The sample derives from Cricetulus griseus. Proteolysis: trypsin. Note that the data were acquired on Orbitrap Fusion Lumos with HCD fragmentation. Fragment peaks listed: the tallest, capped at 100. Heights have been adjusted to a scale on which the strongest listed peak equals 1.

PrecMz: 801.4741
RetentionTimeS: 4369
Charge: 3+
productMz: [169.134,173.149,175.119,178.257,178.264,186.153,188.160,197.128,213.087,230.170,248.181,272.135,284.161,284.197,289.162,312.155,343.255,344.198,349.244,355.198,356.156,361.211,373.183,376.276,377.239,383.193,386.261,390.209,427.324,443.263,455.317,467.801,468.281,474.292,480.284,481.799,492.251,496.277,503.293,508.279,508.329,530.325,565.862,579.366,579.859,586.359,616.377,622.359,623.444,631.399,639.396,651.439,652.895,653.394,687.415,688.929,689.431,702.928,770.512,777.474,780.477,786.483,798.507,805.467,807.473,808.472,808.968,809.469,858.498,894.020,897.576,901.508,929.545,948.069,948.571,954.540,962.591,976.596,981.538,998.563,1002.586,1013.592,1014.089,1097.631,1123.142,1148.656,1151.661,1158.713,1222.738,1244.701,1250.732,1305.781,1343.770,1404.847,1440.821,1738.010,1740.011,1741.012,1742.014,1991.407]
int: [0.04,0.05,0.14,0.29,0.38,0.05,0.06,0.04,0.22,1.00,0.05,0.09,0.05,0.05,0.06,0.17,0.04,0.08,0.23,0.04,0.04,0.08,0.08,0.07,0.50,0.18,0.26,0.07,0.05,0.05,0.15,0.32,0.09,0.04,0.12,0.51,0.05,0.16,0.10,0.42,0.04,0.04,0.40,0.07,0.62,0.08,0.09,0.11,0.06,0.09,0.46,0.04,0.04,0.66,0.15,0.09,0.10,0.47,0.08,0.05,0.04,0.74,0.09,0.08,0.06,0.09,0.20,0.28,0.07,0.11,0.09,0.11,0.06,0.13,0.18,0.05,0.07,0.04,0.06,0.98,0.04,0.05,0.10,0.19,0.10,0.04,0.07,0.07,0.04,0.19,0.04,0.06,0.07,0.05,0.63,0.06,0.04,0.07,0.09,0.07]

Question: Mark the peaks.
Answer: 230.170 cleaved tag | 998.563 y9 | 786.483 y7 | 653.394 b7^2 | 1440.821 y13 | 579.859 b6^2 | 481.799 b4^2 | 377.239 b1 | 702.928 b8^2 | 508.279 b2 | 809.469 b10^2 13C | 349.244 a1 | 213.087 PD internal | 808.968 b10^2 | 1097.631 y10 | 1244.701 y11 | 948.571 y15^2 13C | 383.193 PDVA internal | 312.155 VPD internal | 496.277 PDVAL internal | 687.415 y6 | 455.317 PK(tmt) internal | 175.119 y1 | 948.069 y15^2 | 480.284 a2 | 894.020 b12^2 | 901.508 y8 | 503.293 y4 | 1014.089 y16^2 13C | 798.507 PK(tmt)PVF internal | 272.135 y2-NH3 | 897.576 PK(tmt)PVFV internal | 616.377 y5 | 586.359 MPK(tmt) internal | 373.183 y3-NH3 | 344.198 PVF internal | 962.591 b4 | 858.498 b11^2 | 390.209 y3 | 1158.713 b6 | 1343.770 y12 | 1305.781 b7 | 981.538 y9-NH3 | 289.162 y2 | 1404.847 b8 | 1013.592 y16^2 | 443.263 PVFV internal | 427.324 PK(tmt)-CO internal | 284.197 VAL internal | 169.134 PV-CO internal | 197.128 PV internal | 651.439 PK(tmt)PV internal | 530.325 b5^2

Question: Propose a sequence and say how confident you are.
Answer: (tmt)-FMPK(tmt)PVFVPDVALITNR
Match confidence: confident, 99%
Runners-up: none found

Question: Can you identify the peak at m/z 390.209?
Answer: At m/z 390.209: y3, corresponding to the last 3 residues (TNR), charge 1+.

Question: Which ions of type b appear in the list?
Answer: b1, b2, b4, b5, b6, b7, b8, b10, b11 and b12.

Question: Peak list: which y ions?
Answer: y1, y2, y3, y4, y5, y6, y7, y8, y9, y10, y11, y12, y13, y15 and y16.